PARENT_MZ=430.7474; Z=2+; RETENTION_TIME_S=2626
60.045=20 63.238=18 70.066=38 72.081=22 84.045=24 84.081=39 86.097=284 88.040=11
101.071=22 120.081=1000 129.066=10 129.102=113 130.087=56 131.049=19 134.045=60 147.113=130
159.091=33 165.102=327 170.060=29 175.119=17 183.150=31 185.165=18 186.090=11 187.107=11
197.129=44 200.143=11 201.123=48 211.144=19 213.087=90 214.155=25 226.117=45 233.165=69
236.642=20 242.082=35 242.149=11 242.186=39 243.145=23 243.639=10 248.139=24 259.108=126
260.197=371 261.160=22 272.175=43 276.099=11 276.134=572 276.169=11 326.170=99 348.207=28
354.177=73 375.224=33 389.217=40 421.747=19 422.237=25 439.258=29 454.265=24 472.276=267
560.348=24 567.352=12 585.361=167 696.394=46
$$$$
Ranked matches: {"FQIPDLK": "98%"}
Modified residues: none; Molecular formula: C41H65N9O11; Theoretical neutral mass: 859.4804 Da; Source protein: V-type proton ATPase subunit C (PSYICH_LOCUS14409, A0A9P0D8M1); Residues: 100-106; Species: Psylliodes chrysocephalus; Neutral mass: 859.480 Da
Fragment matches:
mz,ion
147.113,y1
260.197,y2
375.224,y3
472.276,y4
236.642,y4^2+
585.361,y5
276.134,b2
389.217,b3
129.102,y1-H2O
130.087,y1-NH3
242.186,y2-H2O
454.265,y4-H2O
567.352,y5-H2O
696.394,y6-NH3
348.207,y6-H2O^2+
259.108,b2-NH3
248.139,a2
422.237,parent-NH3^2+
183.150,IP-CO internal
211.144,IP internal
213.087,PD internal
214.155,QI-CO internal
242.149,QI internal
326.170,IPD internal
439.258,IPDL internal
70.066,immonium P
84.045,immonium Q-NH3
84.081,immonium K-NH3
86.097,immonium L/I
88.040,immonium D
101.071,immonium Q
120.081,immonium F

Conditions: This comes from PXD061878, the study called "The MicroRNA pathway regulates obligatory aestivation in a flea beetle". The sample was sourced from Psylliodes chrysocephalus. Experimental condition: material: whole body, adult females (pool of 4). Enzyme used for proteolysis: trypsin. Peptides were fragmented with HCD and the spectra were recorded on Q Exactive.